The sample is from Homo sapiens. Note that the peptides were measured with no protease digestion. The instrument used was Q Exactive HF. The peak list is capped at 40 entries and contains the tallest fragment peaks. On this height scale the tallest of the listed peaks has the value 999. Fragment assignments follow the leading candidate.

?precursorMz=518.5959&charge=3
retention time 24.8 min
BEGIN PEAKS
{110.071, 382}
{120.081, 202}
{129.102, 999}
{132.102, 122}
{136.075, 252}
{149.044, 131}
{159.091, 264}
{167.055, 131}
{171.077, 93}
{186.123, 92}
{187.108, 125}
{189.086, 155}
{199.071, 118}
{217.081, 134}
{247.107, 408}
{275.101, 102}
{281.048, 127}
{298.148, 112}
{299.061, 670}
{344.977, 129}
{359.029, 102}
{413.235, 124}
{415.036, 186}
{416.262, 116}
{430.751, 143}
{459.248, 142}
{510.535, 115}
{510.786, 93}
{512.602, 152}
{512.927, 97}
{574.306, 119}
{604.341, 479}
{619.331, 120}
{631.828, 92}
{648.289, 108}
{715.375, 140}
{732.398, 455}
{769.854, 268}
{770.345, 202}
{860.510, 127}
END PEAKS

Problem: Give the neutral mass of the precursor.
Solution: 1552.766 Da. Working: subtract the proton mass 1.00728 from the m/z, then multiply by 3.

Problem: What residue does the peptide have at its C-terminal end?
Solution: L/I, that is, leucine or isoleucine.

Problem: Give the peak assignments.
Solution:
y1+ 132.102
y3+ 416.262
y5+ 604.341
y6+ 732.398
y7++ 430.751
y10++ 631.828
y6-NH3+ 715.375
b2-NH3+ 275.101
imm. Y 136.075
imm. W 159.091

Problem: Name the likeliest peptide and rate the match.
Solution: QYDTWKQSTQRL
How sure: 99%

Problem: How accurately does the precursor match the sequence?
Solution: The theoretical value, m/z 518.5951, yields a relative error of +1.6 ppm.

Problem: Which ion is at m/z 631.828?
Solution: m/z: 631.828 | Ion: y10++ | Description: the last 10 residues (DTWKQSTQRL), charge 2+